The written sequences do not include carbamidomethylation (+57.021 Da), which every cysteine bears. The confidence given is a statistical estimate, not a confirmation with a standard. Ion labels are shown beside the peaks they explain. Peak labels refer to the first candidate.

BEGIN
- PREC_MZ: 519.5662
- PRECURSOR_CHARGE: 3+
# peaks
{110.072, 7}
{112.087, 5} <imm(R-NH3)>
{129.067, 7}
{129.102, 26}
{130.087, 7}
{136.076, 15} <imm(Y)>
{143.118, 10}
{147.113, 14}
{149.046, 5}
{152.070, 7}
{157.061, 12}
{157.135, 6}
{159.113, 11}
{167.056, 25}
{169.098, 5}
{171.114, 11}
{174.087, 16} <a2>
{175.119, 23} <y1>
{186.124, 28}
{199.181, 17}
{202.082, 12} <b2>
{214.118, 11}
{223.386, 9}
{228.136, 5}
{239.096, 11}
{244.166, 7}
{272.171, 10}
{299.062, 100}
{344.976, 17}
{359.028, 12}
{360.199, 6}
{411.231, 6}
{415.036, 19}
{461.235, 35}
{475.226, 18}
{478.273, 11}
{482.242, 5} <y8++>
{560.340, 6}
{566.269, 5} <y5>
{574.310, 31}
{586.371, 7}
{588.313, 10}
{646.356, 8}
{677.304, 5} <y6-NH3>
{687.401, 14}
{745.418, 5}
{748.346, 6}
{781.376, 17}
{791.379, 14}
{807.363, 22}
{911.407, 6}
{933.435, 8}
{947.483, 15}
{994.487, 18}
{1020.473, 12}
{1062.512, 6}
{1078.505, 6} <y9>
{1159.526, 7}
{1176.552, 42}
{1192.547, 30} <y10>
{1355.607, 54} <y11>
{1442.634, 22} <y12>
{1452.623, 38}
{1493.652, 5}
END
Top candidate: NSYNDRP[Oxidation]QGGNYR
Chance of being right: 60%

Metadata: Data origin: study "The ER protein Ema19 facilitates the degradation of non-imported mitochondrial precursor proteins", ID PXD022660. The study's record names Chlamydomonas reinhardtii and Saccharomyces cerevisiae. Recorded for this sample: material: cell lysate; medium: full medium with 2% glucose; extract: GFP-Trap co-immunoprecipitation, on-bead tryptic digest. The digesting enzyme was trypsin. Instrument = Q Exactive HF. These are deconvoluted peaks, so an ion of higher charge, the precursor included, can appear at its 1+ m/z.